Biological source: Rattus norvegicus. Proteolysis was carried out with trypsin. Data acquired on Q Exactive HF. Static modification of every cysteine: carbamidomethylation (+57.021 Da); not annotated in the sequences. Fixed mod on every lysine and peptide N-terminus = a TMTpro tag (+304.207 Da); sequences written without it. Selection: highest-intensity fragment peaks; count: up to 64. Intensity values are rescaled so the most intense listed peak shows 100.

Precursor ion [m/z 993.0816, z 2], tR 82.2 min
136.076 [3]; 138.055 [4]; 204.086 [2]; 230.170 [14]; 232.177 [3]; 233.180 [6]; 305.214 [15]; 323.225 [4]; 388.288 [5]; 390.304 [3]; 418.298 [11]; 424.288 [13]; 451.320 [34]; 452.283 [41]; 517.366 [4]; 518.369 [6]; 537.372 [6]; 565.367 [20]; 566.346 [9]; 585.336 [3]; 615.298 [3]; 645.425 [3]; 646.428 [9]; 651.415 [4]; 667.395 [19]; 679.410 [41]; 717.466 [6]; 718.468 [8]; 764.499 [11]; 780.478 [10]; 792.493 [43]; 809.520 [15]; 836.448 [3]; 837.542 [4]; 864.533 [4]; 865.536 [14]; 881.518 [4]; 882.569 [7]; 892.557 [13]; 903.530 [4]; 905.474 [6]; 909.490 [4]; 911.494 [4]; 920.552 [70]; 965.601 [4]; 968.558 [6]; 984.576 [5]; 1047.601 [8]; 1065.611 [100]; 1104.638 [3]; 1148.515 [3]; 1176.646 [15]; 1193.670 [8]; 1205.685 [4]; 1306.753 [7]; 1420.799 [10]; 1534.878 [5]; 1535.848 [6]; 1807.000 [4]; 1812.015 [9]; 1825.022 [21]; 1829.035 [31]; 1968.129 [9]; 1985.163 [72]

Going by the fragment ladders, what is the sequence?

The precursor at m/z 993.0816 with charge 2+ has a neutral mass of 1984.149 Da.

Series: y; read from: C-terminus; start: water plus a proton (19.018):
y1 451.320: +432.302 = K(+304.21)
y2 566.346: +115.026 = D
y3 667.395: +101.049 = T
y4 780.478: +113.083 = L/I
y5 881.518: +101.040 = T
y6 968.558: +87.040 = S
y7 1065.611: +97.053 = P
y8 1193.670: +128.059 = Q
y9 1306.753: +113.083 = L/I
y10 1420.799: +114.046 = N
Mass difference, last y ion to MH+: 564.36 = a gap consistent with F + L/I, after taking off the terminal +304.21

From a start of one proton (1.007), the b ions read from the N-terminal end:
b1 452.283: +451.276 = F with the terminal +304.21
b2 565.367: +113.084 = L/I
b3 679.410: +114.043 = N
b4 792.493: +113.083 = L/I
b5 920.552: +128.059 = Q
b7 1104.638: +184.086 = a gap consistent with P + S
b8 1205.685: +101.047 = T

The peptide comes out as FINLQPSTLTDK, calculated mass 1984.149 Da. These steps cannot tell L from I.

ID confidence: almost certain, 99%
Annotation:
mz,ion
305.214,whole tag
424.288,a1+
451.320,y1+
452.283,b1+
537.372,a2+
565.367,b2+
566.346,y2+
615.298,internal PSTLTD
651.415,a3+
667.395,y3+
679.410,b3+
764.499,a4+
780.478,y4+
792.493,b4+
881.518,y5+
892.557,a5+
903.530,b5-NH3+
920.552,b5+
968.558,y6+
984.576,precursor-NH3++
1047.601,y7-H2O+
1065.611,y7+
1104.638,b7+
1176.646,y8-NH3+
1193.670,y8+
1205.685,b8+
1306.753,y9+
1420.799,y10+
1985.163,precursor+